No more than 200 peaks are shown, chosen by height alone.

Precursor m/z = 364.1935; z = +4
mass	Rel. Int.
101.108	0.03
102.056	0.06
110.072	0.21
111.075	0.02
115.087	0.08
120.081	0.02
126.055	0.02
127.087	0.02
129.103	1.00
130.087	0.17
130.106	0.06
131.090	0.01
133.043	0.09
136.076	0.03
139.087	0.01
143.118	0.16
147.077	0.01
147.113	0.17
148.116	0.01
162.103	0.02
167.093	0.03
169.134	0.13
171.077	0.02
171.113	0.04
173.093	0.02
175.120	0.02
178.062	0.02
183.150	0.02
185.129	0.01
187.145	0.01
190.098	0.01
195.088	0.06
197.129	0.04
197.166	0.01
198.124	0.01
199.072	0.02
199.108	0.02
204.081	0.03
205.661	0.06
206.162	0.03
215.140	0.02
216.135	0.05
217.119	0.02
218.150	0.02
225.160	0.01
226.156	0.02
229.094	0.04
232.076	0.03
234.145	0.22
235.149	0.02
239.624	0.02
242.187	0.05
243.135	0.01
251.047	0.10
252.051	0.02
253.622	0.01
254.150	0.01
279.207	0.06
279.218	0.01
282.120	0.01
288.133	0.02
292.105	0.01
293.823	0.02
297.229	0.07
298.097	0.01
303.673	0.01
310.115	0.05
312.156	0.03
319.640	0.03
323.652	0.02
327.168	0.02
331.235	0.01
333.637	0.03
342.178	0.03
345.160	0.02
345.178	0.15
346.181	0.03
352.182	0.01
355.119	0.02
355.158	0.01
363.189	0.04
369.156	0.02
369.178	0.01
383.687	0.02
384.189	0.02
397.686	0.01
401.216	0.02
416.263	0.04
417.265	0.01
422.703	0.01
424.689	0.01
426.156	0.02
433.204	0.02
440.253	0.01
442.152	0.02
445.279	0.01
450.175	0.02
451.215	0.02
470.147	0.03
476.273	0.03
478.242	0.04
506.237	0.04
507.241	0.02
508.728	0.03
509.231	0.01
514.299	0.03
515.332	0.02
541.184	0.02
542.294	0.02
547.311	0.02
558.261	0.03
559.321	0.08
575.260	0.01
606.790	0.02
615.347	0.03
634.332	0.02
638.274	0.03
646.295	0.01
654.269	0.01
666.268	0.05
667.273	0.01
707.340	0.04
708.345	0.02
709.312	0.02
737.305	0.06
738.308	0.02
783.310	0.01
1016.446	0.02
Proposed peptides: {"LKPVDGHC(cam)ALESK": 0.99}
Molecular formula: C62H104N18O20S
Theoretical neutral mass: 1452.7395 Da
Precursor error: +3.7 ppm
Explained intensity: 55%
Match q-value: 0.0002
Protein's organism: Equus caballus
Stretches of unproven order: L1-K2, L10-E11
Fragment assignments: 129.103 y1-H2O, 234.145 y2, 110.072 imm(H), 130.087 y1-NH3, 147.113 y1, 345.178 y3-H2O, 133.043 imm(C(cam)), 130.106 y1-H2O isotope, 102.056 imm(E), 216.135 y2-H2O, 242.187 b2, 310.115 internal DGH, 666.268 internal PVDGHC(cam), 506.237 internal PVDGH, 707.340 y6, 101.108 imm(K), 558.261 y10(2+), 508.728 y9(2+), 476.273 y4, 346.181 y3-H2O isotope, 470.147 internal DGHC(cam), 312.156 internal PVD, 355.119 internal GHC(cam), 235.149 y2 isotope, 451.215 y8(2+), 547.311 y5, 606.790 y11(2+), 1016.446 y9, 173.093 y3-H2O(2+), 217.119 y2-NH3, 111.075 imm(H) isotope, 507.241 internal PVDGH isotope, 426.156 internal GHC(cam)A, 345.160 internal C(cam)AL, 708.345 y6 isotope, 509.231 y9(2+) isotope, 422.703 y7(2+), 667.273 internal PVDGHC(cam) isotope, 225.160 b2-NH3, 148.116 y1 isotope, 131.090 y1-NH3 isotope, 369.178 internal PVDG, 440.253 internal KPVD

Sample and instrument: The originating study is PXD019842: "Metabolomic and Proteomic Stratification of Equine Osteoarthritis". The analysed material came from Equus caballus. Protease: trypsin. Mass spectrometer used: Q Exactive.